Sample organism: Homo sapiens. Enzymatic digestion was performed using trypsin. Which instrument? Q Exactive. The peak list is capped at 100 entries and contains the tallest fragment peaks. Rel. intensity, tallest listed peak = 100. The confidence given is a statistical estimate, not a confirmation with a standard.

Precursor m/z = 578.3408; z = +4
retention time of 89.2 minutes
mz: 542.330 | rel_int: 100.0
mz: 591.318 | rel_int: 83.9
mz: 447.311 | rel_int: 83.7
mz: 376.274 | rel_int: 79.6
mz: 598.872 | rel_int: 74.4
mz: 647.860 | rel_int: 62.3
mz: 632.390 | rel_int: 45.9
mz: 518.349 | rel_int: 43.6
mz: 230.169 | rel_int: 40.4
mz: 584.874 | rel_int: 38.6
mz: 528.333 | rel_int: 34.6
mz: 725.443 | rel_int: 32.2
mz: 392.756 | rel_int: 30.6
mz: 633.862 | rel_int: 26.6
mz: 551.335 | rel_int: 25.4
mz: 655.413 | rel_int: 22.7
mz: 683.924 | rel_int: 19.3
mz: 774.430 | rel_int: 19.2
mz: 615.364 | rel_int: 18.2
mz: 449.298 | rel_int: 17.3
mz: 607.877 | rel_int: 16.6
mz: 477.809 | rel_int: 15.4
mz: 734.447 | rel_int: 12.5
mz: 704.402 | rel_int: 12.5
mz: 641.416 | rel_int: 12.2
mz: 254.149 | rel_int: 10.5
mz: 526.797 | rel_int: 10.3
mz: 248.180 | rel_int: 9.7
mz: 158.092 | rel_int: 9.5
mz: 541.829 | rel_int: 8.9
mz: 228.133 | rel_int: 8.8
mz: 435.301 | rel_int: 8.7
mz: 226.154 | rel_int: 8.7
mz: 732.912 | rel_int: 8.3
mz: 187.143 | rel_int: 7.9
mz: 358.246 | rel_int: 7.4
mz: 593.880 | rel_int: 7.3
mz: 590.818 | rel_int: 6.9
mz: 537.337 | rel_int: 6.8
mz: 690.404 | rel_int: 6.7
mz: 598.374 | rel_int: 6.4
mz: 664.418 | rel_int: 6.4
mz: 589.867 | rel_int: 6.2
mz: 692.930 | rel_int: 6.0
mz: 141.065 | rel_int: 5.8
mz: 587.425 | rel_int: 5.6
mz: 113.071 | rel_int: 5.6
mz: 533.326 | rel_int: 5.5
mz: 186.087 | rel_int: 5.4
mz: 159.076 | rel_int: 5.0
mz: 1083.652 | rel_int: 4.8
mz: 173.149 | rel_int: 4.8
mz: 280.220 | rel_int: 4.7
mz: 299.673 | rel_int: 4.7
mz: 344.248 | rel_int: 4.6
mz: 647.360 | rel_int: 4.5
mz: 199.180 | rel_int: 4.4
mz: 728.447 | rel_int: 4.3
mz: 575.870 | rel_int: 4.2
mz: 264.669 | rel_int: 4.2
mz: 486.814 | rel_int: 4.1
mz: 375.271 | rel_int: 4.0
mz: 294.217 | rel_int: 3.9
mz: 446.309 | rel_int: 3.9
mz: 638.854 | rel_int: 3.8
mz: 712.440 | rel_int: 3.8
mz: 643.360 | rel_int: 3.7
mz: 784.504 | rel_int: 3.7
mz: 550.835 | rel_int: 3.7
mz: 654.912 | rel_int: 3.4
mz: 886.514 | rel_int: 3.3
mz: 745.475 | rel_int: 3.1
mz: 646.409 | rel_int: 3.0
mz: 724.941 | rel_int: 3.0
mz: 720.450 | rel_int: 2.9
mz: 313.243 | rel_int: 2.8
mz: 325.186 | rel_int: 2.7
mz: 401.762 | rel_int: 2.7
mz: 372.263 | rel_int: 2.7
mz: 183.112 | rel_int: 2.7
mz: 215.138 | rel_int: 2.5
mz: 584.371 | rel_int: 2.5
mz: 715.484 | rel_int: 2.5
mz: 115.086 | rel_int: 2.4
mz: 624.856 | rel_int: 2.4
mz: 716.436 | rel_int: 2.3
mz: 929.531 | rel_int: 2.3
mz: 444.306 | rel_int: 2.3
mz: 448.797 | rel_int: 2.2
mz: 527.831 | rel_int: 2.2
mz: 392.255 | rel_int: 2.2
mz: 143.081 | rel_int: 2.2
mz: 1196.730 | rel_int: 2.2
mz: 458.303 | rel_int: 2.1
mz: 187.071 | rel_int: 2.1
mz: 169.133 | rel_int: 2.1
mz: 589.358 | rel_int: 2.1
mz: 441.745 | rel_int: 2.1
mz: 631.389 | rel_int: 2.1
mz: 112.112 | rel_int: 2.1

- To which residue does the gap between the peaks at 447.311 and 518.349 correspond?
  The two peaks differ by 71.038; this matches alanine (A), residue mass 71.037.

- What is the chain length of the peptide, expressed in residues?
  Its length is 15 residues.

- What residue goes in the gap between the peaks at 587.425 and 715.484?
  With a residue mass of 128.059, glutamine (Q) matches the gap of 128.059.

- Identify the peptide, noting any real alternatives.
  [TMT6plex]-K[TMT6plex]QS[Phospho]LGELIGTLNAAK[TMT6plex]
Confidence: confident
Could also be: n/a

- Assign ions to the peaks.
  y1 376.274 | y2 447.311 | y3 518.349 | y4 632.390 | y5 745.475 | b1 587.425 | b1 2+ 294.217 | b2 715.484 | b2 2+ 358.246 | b3 2+ 441.745 | b5 2+ 526.797 | b6 2+ 591.318 | b7 2+ 647.860 | b8 2+ 704.402 | b9 2+ 732.912 | y4-NH3 615.364 | y5-NH3 728.447 | y7-NH3 886.514 | b3-H3PO4 784.504 | b3-H3PO4 2+ 392.756 | b4-H3PO4 2+ 449.298 | b5-H3PO4 2+ 477.809 | b6-H3PO4 1083.652 | b6-H3PO4 2+ 542.330 | b7-H3PO4 1196.730 | b7-H3PO4 2+ 598.872 | b7-H2O 2+ 638.854 | b8-H3PO4 2+ 655.413 | b9-H3PO4 2+ 683.924 | b10-H3PO4 2+ 734.447 | b10-H2O 2+ 774.430 | internal-AA-CO 115.086 | internal-GT-H2O 141.065 | internal-AA 143.081 | internal-NA-CO 158.092 | internal-GT 159.076 | internal-NA 186.087 | internal-GE 187.071 | internal-TL-CO 187.143 | internal-TL 215.138 | internal-LN 228.133 | tag ion 230.169

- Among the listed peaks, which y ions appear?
  y1, y2, y3, y4 and y5.

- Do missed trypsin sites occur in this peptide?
  The peptide has 1, after K1.